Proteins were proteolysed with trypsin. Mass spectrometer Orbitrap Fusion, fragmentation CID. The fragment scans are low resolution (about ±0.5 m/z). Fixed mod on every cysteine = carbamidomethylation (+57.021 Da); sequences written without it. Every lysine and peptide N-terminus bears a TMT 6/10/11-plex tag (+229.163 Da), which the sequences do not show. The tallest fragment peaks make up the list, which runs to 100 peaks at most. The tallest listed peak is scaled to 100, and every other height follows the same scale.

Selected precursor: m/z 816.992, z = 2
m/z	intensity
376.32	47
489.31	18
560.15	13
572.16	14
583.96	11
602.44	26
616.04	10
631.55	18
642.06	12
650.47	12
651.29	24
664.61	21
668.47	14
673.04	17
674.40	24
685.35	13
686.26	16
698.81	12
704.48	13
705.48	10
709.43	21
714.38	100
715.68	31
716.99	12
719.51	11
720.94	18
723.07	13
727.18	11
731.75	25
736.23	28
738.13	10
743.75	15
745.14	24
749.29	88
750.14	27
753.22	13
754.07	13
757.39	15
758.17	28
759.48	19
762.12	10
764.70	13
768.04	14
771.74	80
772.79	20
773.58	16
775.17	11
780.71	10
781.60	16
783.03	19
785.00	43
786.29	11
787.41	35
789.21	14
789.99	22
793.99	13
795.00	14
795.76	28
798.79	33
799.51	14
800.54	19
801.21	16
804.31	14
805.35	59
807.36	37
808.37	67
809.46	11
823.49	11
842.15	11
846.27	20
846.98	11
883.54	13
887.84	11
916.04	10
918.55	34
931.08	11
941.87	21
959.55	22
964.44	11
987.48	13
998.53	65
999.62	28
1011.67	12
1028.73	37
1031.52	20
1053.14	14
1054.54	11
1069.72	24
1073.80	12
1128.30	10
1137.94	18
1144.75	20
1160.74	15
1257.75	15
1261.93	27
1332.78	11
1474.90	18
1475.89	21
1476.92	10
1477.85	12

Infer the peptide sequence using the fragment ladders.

Precursor m/z = 816.992, charge = 2+, neutral mass = 1631.969 Da.

The y ions, taken from the C-terminus, build up from water plus a proton (19.018):
y1 376.32: +357.30 = K(+229.16)
y2 489.31: +112.99 = L/I
y4 674.40: +185.09 = a gap that fits A + N, or G + Q (order open)
y5 787.41: +113.01 = L/I
y6 918.55: +131.14 = M
y7 1031.52: +112.97 = L/I
y8 1160.74: +129.22 = E
y9 1261.93: +101.19 = T
y10 1332.78: +70.85 = A
Interval from the last y ion to the full peptide (MH+): 300.20 = A with the terminal +229.16

Reading from the N-terminal end, the b series starts at a proton (1.007):
b ion 602.44: +601.43 = a mass that would fit W + W, after taking off the terminal +229.16
b ion 715.68: +113.24 = L/I
b ion 959.55: +243.87 = a gap that fits D + E, or F + P, or L/I + M, or M(+15.99) + P (order open)
b ion 1073.80: +114.25 = N
b ion 1144.75: +70.95 = A
b ion 1257.75: +113.00 = L/I
Gap between the last b ion and the whole peptide (MH+, less water): 357.22 = K(+229.16)

For the matched peptide, AATEIMLNAIK, the calculated mass is 1631.969 Da. The ladders do not distinguish L from I.

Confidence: 0.99
Fragment ions: 808.37 p-H2O 2+, 376.32 y1, 787.41 y5, 918.55 y6, 715.68 b5, 1261.93 y9, 602.44 b4, 674.40 y4, 959.55 b7, 1031.52 y7, 1144.75 b9, 631.55 y9 2+, 489.31 y2, 1257.75 b10, 1160.74 y8, 1073.80 b8, 1332.78 y10